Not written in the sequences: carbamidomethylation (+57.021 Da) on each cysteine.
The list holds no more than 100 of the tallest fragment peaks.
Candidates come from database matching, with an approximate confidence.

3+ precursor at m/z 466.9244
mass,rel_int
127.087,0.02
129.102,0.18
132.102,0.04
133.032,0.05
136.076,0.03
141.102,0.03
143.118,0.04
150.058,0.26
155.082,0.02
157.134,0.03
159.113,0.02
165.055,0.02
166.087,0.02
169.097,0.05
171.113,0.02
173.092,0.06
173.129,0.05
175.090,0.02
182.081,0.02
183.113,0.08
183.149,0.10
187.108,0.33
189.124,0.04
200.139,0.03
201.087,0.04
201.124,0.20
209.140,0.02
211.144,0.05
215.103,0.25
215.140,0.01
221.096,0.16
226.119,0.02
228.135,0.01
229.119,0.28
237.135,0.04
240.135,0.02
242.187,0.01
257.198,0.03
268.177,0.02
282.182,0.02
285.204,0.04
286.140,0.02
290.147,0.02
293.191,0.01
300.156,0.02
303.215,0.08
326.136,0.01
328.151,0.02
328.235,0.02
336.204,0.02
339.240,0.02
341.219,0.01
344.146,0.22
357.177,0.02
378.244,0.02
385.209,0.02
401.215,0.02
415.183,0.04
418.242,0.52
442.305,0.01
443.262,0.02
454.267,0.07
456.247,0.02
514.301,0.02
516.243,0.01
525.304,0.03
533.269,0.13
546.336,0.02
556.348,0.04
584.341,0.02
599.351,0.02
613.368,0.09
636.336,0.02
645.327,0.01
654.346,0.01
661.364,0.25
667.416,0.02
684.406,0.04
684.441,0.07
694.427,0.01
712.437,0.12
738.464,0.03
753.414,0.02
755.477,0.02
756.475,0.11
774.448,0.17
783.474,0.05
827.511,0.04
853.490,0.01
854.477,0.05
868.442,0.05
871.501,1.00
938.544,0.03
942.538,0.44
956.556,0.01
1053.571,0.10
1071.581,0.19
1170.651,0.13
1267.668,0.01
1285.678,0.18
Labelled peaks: 141.10: int. AP-CO, 169.10: int. AP, 173.09: int. EA-CO, 183.15: int. PI-CO, 187.11: int. DV-CO, 201.09: int. EA, 201.12: a2, 211.14: int. PI, 215.10: int. DV, 229.12: b2, 242.19: int. IK, 282.18: int. API, 285.20: int. KR, 290.15: y2, 300.16: int. VEA, 326.14: int. DVE-H2O, 339.24: int. PIK, 344.15: int. DVE, 401.22: y3-NH3, 415.18: int. DVEA, 418.24: y3, 454.27: int. PIKD, 516.24: y4-NH3, 533.27: y4, 661.36: y5, 738.46: int. PIKDKR, 774.45: y6, 853.49: y7-H2O, 854.48: y7-NH3, 871.50: y7, 942.54: y8, 1053.57: y9-H2O, 1071.58: y9, 1170.65: y10, 1267.67: y11-H2O, 1285.68: y11
Rank 1: IDVEAPIKDKRD
Certainty: very high, 99%
Mods: none; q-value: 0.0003; Taxon: Caenorhabditis elegans; Neutral mass: 1397.751 Da; Stretches of unproven order: R11-D12

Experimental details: The sample was taken from Caenorhabditis elegans. Recorded for this sample: strain: syp-4::ha(ie29); gfp::cosa-1(meIs8); genotype: HA-tagged SYP-4, GFP-tagged COSA-1; material: meiotic nuclei from germline; time: young adult (48 hours after L1); medium: peptone-enriched nematode growth medium with E. coli OP50; treatment: bait: anti-HA antibody (SYP-4::HA); extract: anti-HA immunoprecipitation, in-gel digestion. Digestion of the proteins employed chymotrypsin.